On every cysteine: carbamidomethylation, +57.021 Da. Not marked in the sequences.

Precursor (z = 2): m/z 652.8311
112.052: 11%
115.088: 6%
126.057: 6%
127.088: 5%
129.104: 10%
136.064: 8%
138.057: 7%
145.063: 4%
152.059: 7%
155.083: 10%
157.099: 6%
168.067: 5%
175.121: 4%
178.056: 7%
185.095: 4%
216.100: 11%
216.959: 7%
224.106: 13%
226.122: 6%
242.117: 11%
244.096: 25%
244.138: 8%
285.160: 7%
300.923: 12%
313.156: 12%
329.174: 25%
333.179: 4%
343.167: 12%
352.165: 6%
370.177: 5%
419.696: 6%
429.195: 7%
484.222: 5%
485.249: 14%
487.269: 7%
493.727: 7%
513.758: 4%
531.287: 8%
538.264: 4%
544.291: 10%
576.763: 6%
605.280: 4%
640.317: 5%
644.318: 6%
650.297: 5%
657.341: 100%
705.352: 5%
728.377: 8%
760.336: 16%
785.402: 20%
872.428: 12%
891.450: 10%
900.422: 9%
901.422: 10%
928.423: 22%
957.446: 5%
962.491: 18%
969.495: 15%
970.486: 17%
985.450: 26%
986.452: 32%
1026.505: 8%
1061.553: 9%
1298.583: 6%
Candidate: NEVASVKEDGEK, 90%
Molecular formula: C53H89N15O23 | Intensity explained: 17% | Cleavages seen: 5 of 11 | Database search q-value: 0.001 | Protein: Large ribosomal subunit protein bL17 (rplQ, A0A2R7ZTY5) | Protein positions: 68-79 | Taxon: Carnobacterium divergens | Measured neutral mass: 1303.648 Da | Residues whose order the peaks leave open: N1-E2, S5-V6, K7-D9, G10-K12
Ion assignments: 129.104 y1-H2O | 216.100 a2 | 244.096 b2 | 333.179 y3 | 343.167 b3 | 531.287 y10^2 | 644.318 parent-NH3^2 | 705.352 y6 | 891.450 y8 | 962.491 y9 | 1061.553 y10

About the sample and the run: Experimental condition: material: bacterial cells; medium: meat simulation medium; time: exponential growth phase. Enzyme: trypsin. Instrument: Q Exactive HF-X, HCD.